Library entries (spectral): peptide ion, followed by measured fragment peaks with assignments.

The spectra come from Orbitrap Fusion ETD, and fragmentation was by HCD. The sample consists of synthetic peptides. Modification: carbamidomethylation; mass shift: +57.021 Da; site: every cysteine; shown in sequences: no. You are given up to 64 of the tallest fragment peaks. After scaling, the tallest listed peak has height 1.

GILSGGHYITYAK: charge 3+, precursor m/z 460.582
110.071(0.290) (immonium H)
120.081(0.405)
129.102(0.310) (y1-H2O)
130.086(0.165) (y1-NH3)
136.076(0.180) (immonium Y)
143.106(0.039)
143.118(1.000) (a2)
147.113(0.340) (y1)
169.133(0.084)
171.113(0.259) (b2)
173.127(0.078)
175.118(0.079)
178.219(0.037)
179.047(0.079)
183.148(0.071)
191.117(0.032)
201.123(0.135) (y2-NH3)
204.133(0.118)
211.144(0.032)
215.137(0.036) (internal IT)
218.150(0.123) (y2)
227.102(0.040)
227.175(0.034) (internal IL)
234.106(0.033)
251.149(0.038)
254.149(0.111)
258.144(0.039) (internal LSG)
260.195(0.085)
272.159(0.040)
304.009(0.071)
339.140(0.042) (internal SGGH)
381.211(0.080) (y3)
448.237(0.159) (y7(2+))
476.744(0.067) (y8(2+))
482.259(0.078) (y4)
502.199(0.037)
505.257(0.259) (y9(2+))
548.773(0.879) (y10(2+))
553.767(0.082)
587.294(0.035)
595.349(0.129) (y5)
596.310(0.034) (y11-H2O(2+))
596.808(0.065) (y11-NH3(2+))
605.315(0.505) (y11(2+))
609.311(0.034)
615.289(0.093)
634.811(0.076)
658.307(0.037)
660.383(0.032)
666.813(0.069)
698.322(0.036)
709.351(0.086)
716.338(0.068)
722.430(0.033)
723.422(0.100)
728.369(0.036)
758.409(0.181) (y6)
811.398(0.040)
822.463(0.042)
823.457(0.069)
829.409(0.060)
861.389(0.036)
879.394(0.066)
1009.500(0.069) (y9)
Chance of being right: 99%

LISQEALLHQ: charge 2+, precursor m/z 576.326
101.071(0.045) (immonium Q)
104.053(0.021)
105.066(0.022)
110.071(0.121) (immonium H)
120.081(0.158)
129.102(0.083)
136.076(0.192)
147.113(0.059)
156.077(0.139)
157.134(0.020)
169.097(0.025)
171.113(0.024)
173.128(0.025) (internal IS-CO)
175.118(0.045)
178.208(0.029)
178.225(0.022)
179.048(0.023)
183.148(0.039)
191.065(0.042)
199.108(0.023)
199.180(1.000) (a2)
201.123(0.094) (internal IS)
215.140(0.047)
216.097(0.149) (internal SQ)
227.175(0.297) (b2)
229.118(0.047)
243.136(0.045)
251.150(0.051) (internal LH)
266.125(0.024) (y2-H2O)
267.107(0.078) (y2-NH3)
284.135(0.218) (y2)
314.208(0.038) (b3)
330.169(0.067)
334.183(0.047)
341.217(0.038)
345.138(0.034) (internal SQE)
397.217(0.185) (y3)
410.720(0.045) (y7-H2O(2+))
416.177(0.060) (internal SQEA)
431.214(0.020)
454.728(0.050) (y8-NH3(2+))
457.214(0.051)
504.289(0.024)
510.304(0.089) (y4)
511.250(0.041)
529.262(0.072)
567.308(0.053)
581.340(0.178) (y5)
624.347(0.040)
642.342(0.095) (b6)
667.355(0.054)
692.374(0.045) (y6-H2O)
710.384(0.257) (y6)
779.400(0.094)
821.410(0.064) (y7-NH3)
830.414(0.023)
838.442(0.066) (y7)
890.432(0.021)
907.461(0.049) (y8-H2O)
908.456(0.066) (y8-NH3)
910.448(0.042)
925.472(0.876) (y8)
988.462(0.020)
1038.553(0.055) (y9)
Chance of being right: 99%

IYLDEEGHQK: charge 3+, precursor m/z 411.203
102.055(0.048) (immonium E)
110.071(0.287) (immonium H)
120.081(0.420)
129.065(0.025)
129.102(0.156) (y1-H2O)
130.086(0.065) (y1-NH3)
136.064(0.026)
136.076(1.000) (immonium Y)
147.112(0.120) (y1)
155.081(0.025)
156.077(0.171)
157.133(0.080)
169.133(0.030)
173.129(0.025)
175.118(0.058)
178.216(0.030)
183.112(0.067)
183.149(0.337)
191.117(0.057)
197.128(0.027)
201.123(0.098) (internal LD-CO)
211.144(0.096)
217.081(0.052) (internal DE-CO)
225.098(0.052)
229.118(0.109) (internal LD)
245.076(0.065) (internal DE)
249.159(0.874) (a2)
257.161(0.026) (y2-H2O)
258.143(0.094) (y2-NH3)
266.123(0.047) (internal HQ)
267.107(0.039)
275.171(0.076) (y2)
277.154(0.189) (b2)
284.134(0.026)
305.154(0.032)
305.654(0.182)
355.165(0.102) (y6-H2O(2+))
364.172(0.031) (y6(2+))
392.180(0.030) (internal YLD)
402.202(0.054)
413.176(0.057) (y7-NH3(2+))
421.688(0.105) (y7(2+))
454.228(0.062)
455.232(0.068)
466.240(0.030)
469.254(0.177) (y4)
478.225(0.174) (y8(2+))
523.219(0.028)
540.202(0.051)
546.288(0.067)
559.758(0.081) (y9(2+))
568.198(0.086)
580.283(0.027) (y5-H2O)
598.294(0.160) (y5)
609.299(0.123)
610.303(0.274)
633.309(0.029)
636.306(0.060)
696.256(0.080)
709.326(0.075) (y6-H2O)
727.336(0.256) (y6)
824.338(0.090)
842.364(0.798) (y7)
955.447(0.120) (y8)
Chance of being right: 99%

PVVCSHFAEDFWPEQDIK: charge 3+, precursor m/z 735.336
110.071(0.122) (immonium H)
120.081(0.308) (immonium F)
129.102(0.094) (y1-H2O)
130.086(0.042) (y1-NH3)
136.075(0.109)
147.112(0.104) (y1)
147.407(0.039)
147.419(0.067)
159.091(0.485) (immonium W)
169.097(0.029)
169.133(0.367) (a2)
175.119(0.031)
178.218(0.107)
185.164(0.031)
197.128(0.245) (b2)
199.182(0.034)
201.123(0.032)
227.103(0.068) (internal PE)
235.107(0.034)
260.197(0.172) (y2)
268.165(0.071)
296.196(0.034) (b3)
326.665(0.110)
340.663(0.117) (b6(2+))
355.161(0.066) (internal PEQ)
365.192(0.038) (y6(2+))
375.223(0.073) (y3)
414.193(0.089) (b7(2+))
449.715(0.073) (b8(2+))
458.229(0.040) (y7(2+))
470.187(0.345) (internal PEQD)
503.280(0.031) (y4)
555.282(0.072)
571.751(0.369) (b10(2+))
583.269(0.098) (internal PEQDI)
622.318(0.039)
631.274(0.102)
631.790(0.034)
632.326(0.030) (y5)
636.336(0.032)
656.267(0.033)
680.318(0.117) (b6)
695.352(0.029)
726.397(0.029)
726.869(0.032)
729.376(1.000) (y6)
827.384(0.070) (b7)
874.897(0.040) (y14(2+))
898.428(0.077) (b8)
915.448(0.167) (y7)
946.379(0.106)
1004.456(0.093) (y16(2+))
1004.935(0.157)
1054.490(0.034)
1062.524(0.084) (y8)
1093.438(0.030)
1142.495(0.162) (b10)
1180.597(0.033)
1261.566(0.030) (a11)
1289.555(0.199) (b11)
1306.591(0.034) (y10)
1377.621(0.030) (y11)
1378.609(0.042) (y11 iso1)
1475.639(0.032) (b12)
Chance of being right: 90%

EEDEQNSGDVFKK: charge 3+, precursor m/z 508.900
101.071(0.115) (immonium Q)
102.055(0.274) (a1)
110.071(0.230)
120.080(0.217) (immonium F)
129.066(0.115)
129.102(0.599) (y1-H2O)
130.086(0.221) (y1-NH3)
136.075(0.105)
143.119(0.085)
147.113(0.455) (y1)
157.133(0.066)
159.077(0.069)
167.081(0.062)
175.119(0.069)
178.212(0.090)
195.075(0.410)
201.123(0.192)
213.087(0.427)
217.081(0.209) (internal ED-CO)
231.097(0.117) (a2)
241.082(0.745) (b2-H2O)
244.164(0.067)
245.076(0.352) (internal ED)
275.209(0.211) (y2)
276.170(0.078) (internal FK)
338.100(0.198)
347.198(0.066) (y6(2+))
355.122(0.064)
356.108(0.320) (b3-H2O)
364.680(0.064)
373.205(0.059)
390.715(0.341) (y7(2+))
422.275(0.095) (y3)
427.179(0.059)
439.226(0.107) (y8-NH3(2+))
447.734(0.398) (y8(2+))
477.761(0.069)
479.215(0.070)
480.243(0.096)
484.182(0.068)
494.250(0.128)
494.740(0.210)
497.219(0.075)
499.757(0.303)
502.763(0.453) (y9-H2O(2+))
503.255(1.000) (y9-NH3(2+))
511.767(0.303) (y9(2+))
521.346(0.240) (y4)
542.289(0.068)
558.768(0.349)
567.280(0.637) (y10-H2O(2+))
576.288(0.327) (y10(2+))
593.793(0.075)
594.283(0.065)
607.777(0.081)
615.791(0.112)
616.285(0.109)
624.794(0.093) (y11-H2O(2+))
625.293(0.304) (y11-NH3(2+))
633.801(0.909) (y11(2+))
636.370(0.207) (y5)
693.393(0.489) (y6)
780.432(0.418) (y7)
894.467(0.317) (y8)
Chance of being right: 99%

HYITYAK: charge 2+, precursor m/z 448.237
101.071(0.079)
102.055(0.030)
110.071(1.000) (immonium H)
110.080(0.029)
112.076(0.032)
115.086(0.030)
120.081(0.302)
129.102(0.480) (y1-H2O)
130.086(0.302) (y1-NH3)
136.076(0.337) (immonium Y)
143.118(0.068)
147.076(0.031)
147.113(0.551) (y1)
152.082(0.117)
156.077(0.119)
175.119(0.032)
178.218(0.035)
180.077(0.213)
191.118(0.172)
218.149(0.261) (y2)
219.112(0.036)
226.119(0.027)
234.145(0.118)
243.109(0.043)
244.165(0.028)
247.107(0.187) (internal TY-H2O)
253.092(0.030)
260.197(0.030)
265.118(0.044) (internal TY)
273.134(0.328) (a2)
275.103(0.040)
301.129(0.417) (b2)
347.232(0.042)
360.192(0.086) (internal YIT-H2O)
378.203(0.080) (internal YIT)
381.214(0.099) (y3)
396.202(0.098) (b3-H2O)
403.161(0.071)
414.214(0.105) (b3)
439.232(0.088) (prec-H2O(2+))
468.185(0.084)
476.272(0.071)
482.263(0.114) (y4)
490.166(0.032)
497.251(0.176) (b4-H2O)
515.258(0.123) (b4)
565.244(0.029)
582.260(0.032)
587.305(0.110)
595.343(0.287) (y5)
604.326(0.076)
637.261(0.076)
646.336(0.076)
650.333(0.093)
660.314(0.116) (b5-H2O)
678.240(0.071)
678.338(0.081)
693.295(0.070)
717.376(0.227)
721.378(0.032)
724.356(0.030)
749.364(0.119) (b6)
758.408(0.321) (y6)
798.391(0.083)
Chance of being right: 99%